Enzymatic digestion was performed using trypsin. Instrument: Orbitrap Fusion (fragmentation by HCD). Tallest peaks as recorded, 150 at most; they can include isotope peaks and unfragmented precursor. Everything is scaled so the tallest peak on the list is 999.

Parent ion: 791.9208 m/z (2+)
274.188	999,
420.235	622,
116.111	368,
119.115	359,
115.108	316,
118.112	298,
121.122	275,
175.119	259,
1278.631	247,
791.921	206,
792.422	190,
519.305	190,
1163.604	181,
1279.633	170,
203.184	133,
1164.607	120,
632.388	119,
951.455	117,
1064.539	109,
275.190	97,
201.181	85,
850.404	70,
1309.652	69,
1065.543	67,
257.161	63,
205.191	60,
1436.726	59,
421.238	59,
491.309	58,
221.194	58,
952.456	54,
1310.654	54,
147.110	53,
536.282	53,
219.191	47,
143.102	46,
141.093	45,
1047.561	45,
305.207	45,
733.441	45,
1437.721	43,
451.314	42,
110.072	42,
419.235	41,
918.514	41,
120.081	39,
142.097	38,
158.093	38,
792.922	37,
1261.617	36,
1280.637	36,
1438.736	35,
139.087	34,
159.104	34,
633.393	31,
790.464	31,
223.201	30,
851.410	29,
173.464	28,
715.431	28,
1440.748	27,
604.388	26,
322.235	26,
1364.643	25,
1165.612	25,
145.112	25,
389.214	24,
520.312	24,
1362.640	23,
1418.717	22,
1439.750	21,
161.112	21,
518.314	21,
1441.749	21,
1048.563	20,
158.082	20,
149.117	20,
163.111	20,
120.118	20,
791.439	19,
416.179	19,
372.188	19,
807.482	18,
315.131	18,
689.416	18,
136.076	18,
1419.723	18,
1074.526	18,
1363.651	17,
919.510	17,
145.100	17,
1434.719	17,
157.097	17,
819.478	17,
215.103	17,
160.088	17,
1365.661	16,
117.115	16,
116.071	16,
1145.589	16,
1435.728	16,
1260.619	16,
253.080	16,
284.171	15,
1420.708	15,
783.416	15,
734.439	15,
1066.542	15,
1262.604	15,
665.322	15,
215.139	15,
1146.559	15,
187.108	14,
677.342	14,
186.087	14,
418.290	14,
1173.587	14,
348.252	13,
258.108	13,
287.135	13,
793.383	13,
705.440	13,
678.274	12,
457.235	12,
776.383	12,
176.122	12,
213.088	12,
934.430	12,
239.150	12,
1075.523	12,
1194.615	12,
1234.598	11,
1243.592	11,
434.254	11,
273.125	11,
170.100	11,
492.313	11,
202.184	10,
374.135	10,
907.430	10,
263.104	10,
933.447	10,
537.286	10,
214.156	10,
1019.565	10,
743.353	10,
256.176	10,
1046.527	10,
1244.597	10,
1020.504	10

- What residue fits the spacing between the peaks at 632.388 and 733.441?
  The spacing comes out at 101.053. That corresponds to threonine (T), residue mass 101.048.

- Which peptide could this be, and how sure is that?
  (itraq8)-DVLTGQEFDVR
ID confidence: 0.99
Alternative assignments: none

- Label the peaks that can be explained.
  115.108 (reporter) | 116.111 (reporter) | 117.115 (reporter) | 118.112 (reporter) | 119.115 (reporter) | 120.118 (reporter) | 121.122 (reporter) | 158.093 (y1-NH3) | 175.119 (y1) | 176.122 (y1 13C) | 186.087 (internal GQ) | 187.108 (internal DV-CO) | 215.103 (internal DV) | 215.139 (internal LT) | 256.176 (y2-H2O) | 257.161 (y2-NH3) | 258.108 (internal QE) | 263.104 (internal FD) | 274.188 (y2) | 275.190 (y2 13C) | 287.135 (internal TGQ) | 315.131 (internal GQE) | 372.188 (y3-NH3) | 389.214 (y3) | 416.179 (internal TGQE) | 420.235 (b1) | 421.238 (b1 13C) | 491.309 (a2) | 492.313 (a2 13C) | 519.305 (b2) | 520.312 (b2 13C) | 536.282 (y4) | 537.286 (y4 13C) | 604.388 (a3) | 632.388 (b3) | 633.393 (b3 13C) | 665.322 (y5) | 705.440 (a4) | 715.431 (b4-H2O) | 733.441 (b4) | 734.439 (b4 13C) | 783.416 (p-NH3^2+) | 791.921 (p^2+) | 792.422 (p^2+ 13C) | 792.922 (p^2+ 13C2) | 850.404 (y7) | 851.410 (y7 13C) | 918.514 (b6) | 919.510 (b6 13C) | 933.447 (y8-H2O) | 934.430 (y8-NH3) | 951.455 (y8) | 952.456 (y8 13C) | 1019.565 (a7) | 1046.527 (y9-H2O) | 1047.561 (b7) | 1048.563 (b7 13C) | 1064.539 (y9) | 1065.543 (y9 13C) | 1066.542 (y9 13C2) | 1145.589 (y10-H2O) | 1146.559 (y10-NH3) | 1163.604 (y10) | 1164.607 (y10 13C) | 1165.612 (y10 13C2) | 1194.615 (b8) | 1309.652 (b9) | 1310.654 (b9 13C)

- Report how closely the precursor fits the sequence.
  Theoretical m/z 791.9225; mass error -2.2 ppm.